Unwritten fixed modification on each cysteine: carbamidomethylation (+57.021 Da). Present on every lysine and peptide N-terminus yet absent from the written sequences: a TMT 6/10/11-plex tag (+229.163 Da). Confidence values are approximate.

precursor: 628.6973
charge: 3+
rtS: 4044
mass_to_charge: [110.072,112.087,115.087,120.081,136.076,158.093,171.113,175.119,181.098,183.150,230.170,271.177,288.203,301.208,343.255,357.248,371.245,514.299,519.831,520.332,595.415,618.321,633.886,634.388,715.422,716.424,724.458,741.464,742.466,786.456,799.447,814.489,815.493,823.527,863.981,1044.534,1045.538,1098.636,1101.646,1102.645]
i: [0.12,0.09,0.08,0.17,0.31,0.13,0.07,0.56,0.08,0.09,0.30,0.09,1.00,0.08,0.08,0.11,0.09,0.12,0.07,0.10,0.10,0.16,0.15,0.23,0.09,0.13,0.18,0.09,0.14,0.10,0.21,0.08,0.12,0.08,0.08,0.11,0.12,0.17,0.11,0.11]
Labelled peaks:
- y1, 175.119
- y2, 288.203
- y5, 618.321
- y9, 1044.534
- b1, 343.255
- b4^2, 371.245
- b7^2, 519.831
- b9^2, 633.886
- y1-NH3, 158.093
- y2-NH3, 271.177
- b3-NH3, 595.415
- b4-NH3, 724.458
- b5-NH3, 823.527
- immonium R-NH3, 112.087
- tag ion, 230.170
- b9^2 iso1, 634.388
- y9 iso1, 1045.538
ID: ILREVPTIDSQDIR
Conf.: firm, 99%
Also possible: none
Formula: C79[13C]4H143N22[15N]O26; Calculated monoisotopic mass: 1883.0679 Da; Precursor error: +1.1 ppm; Matched intensity: 56%; Bond coverage: 7 of 13; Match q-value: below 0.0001; Taxon: Drosophila melanogaster; Order not fixed by the main ion series: L2-E4, P6-T7, I8-D9, S10-D12

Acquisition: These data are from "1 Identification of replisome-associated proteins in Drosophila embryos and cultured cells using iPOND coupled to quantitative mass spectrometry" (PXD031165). Taxon: Drosophila melanogaster. Experimental condition: extract: iPOND streptavidin pull-down of EdU-labelled nascent chromatin; multiplexed conditions: EdU pulse and thymidine chase replicates. Proteins were subjected to digestion with trypsin. Fragmentation | HCD.